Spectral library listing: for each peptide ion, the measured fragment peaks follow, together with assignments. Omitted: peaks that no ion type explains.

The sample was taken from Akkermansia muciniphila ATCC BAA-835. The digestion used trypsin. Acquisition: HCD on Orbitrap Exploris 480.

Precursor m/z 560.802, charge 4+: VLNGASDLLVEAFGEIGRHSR
102.055 32 imm(E)
120.081 59 imm(F)
172.071 38 int(NG)
175.119 41 y_1
185.165 205 a_2
201.123 45 int(DL-CO)
213.160 92 b_2
229.118 63 int(DL)
243.109 38 int(NGA)
300.156 16 int(VEA)
327.202 16 b_3
363.211 53 y_6^2
384.226 14 b_4
399.210 26 y_3
455.260 22 b_5
456.244 173 y_8^2
521.265 25 y_9-NH3^2
529.778 291 y_9^2
556.292 16 precursor-H2O^4
556.784 31 y_10-NH3^2
565.296 593 y_10^2
595.302 28 y_5-NH3
620.813 116 y_11-H2O^2
629.818 999 y_11^2
639.310 28 b_7-H2O
640.296 51 b_7-NH3
657.320 155 b_7
670.348 27 y_12-H2O^2
670.844 37 y_12-NH3^2
679.352 829 y_12^2
708.383 22 y_6-NH3
735.894 244 y_13^2
742.408 30 a_8
752.392 33 b_8-H2O
753.381 83 b_8-NH3
770.404 138 b_8
792.437 66 y_14^2
849.950 58 y_15^2
865.477 20 b_9-H2O
866.468 38 b_9-NH3
883.487 71 b_9
893.467 141 y_16^2
928.985 35 y_17^2
957.501 36 y_18^2
Assignment confidence: confident

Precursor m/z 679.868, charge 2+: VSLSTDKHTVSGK
129.102 138 y_1-H2O
130.086 51 y_1-NH3
147.113 96 y_1
159.112 115 a_2
169.098 39 b_2-H2O
173.128 90 int(SL-CO)
187.107 240 b_2
201.124 61 int(SL)
204.134 175 y_2
273.155 40 y_3-H2O
282.182 235 b_3-H2O
288.156 51 int(SLS)
291.166 534 y_3
300.191 43 b_3
369.214 38 b_4-H2O
387.224 65 b_4
390.237 151 y_4
417.197 45 int(LSTD)
476.249 52 b_9-H2O^2
485.253 43 b_9^2
486.760 83 y_9^2
491.281 178 y_5
521.268 95 y_10-H2O^2
530.275 395 y_10^2
569.298 43 b_11-H2O^2
577.812 101 y_11-H2O^2
586.817 578 y_11^2
603.297 47 b_6
606.811 54 b_12^2
610.333 54 y_6-H2O
621.328 155 y_12-H2O^2
628.342 277 y_6
630.333 999 y_12^2
670.861 497 precursor-H2O^2
731.395 45 b_7
738.429 35 y_7-H2O
756.435 230 y_7
850.439 160 b_8-H2O
871.463 176 y_8
951.490 46 b_9-H2O
954.504 35 y_9-H2O
969.498 146 b_9
972.509 308 y_9
1041.533 108 y_10-H2O
1050.554 116 b_10-H2O
1059.543 641 y_10
1068.570 160 b_10
1155.592 74 b_11
1172.629 195 y_11
1212.621 40 b_12
1259.662 90 y_12
Assignment confidence: confident

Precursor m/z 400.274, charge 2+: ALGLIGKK
129.102 82 y_1-H2O
130.086 14 y_1-NH3
143.118 24 int(LG-CO)
147.113 36 y_1
157.133 631 a_2
171.113 25 int(LG)
185.128 168 b_2
186.123 92 int(GK)
242.150 92 b_3
275.207 35 y_2
284.196 32 int(LGL)
299.208 37 int(IGK)
308.213 43 y_6^2
327.239 39 a_4
332.229 126 y_3
341.217 20 int(GLIG)
355.234 27 b_4
364.755 151 y_7^2
445.313 169 y_4
558.397 63 y_5
615.418 999 y_6
728.503 73 y_7
Assignment confidence: confident

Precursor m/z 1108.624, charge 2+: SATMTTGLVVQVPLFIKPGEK
129.102 64 y_1-H2O
242.113 95 b_3-H2O
260.123 161 b_3
358.212 112 int(PLF)
373.157 87 b_4-H2O
391.164 48 b_4
412.224 44 y_4-H2O
430.230 578 y_4
471.297 125 int(PLFI)
474.202 92 b_5-H2O
492.214 87 b_5
558.326 346 y_5
575.247 105 b_6-H2O
599.391 165 int(PLFIK)
632.266 179 b_7-H2O
650.279 79 b_7
671.411 94 y_6
735.374 67 a_8
745.355 287 b_8-H2O
763.363 201 b_8
818.474 88 y_7
844.424 185 b_9-H2O
862.434 213 b_9
943.492 82 b_10-H2O
961.504 100 b_10
1028.614 999 y_9
1089.563 67 b_11
1127.682 291 y_10
1188.635 114 b_12
1238.714 128 y_11-NH3
1255.743 337 y_11
1354.810 621 y_12
1453.881 397 y_13
1566.969 77 y_14
1623.981 166 y_15
1725.050 91 y_16
Assignment confidence: confident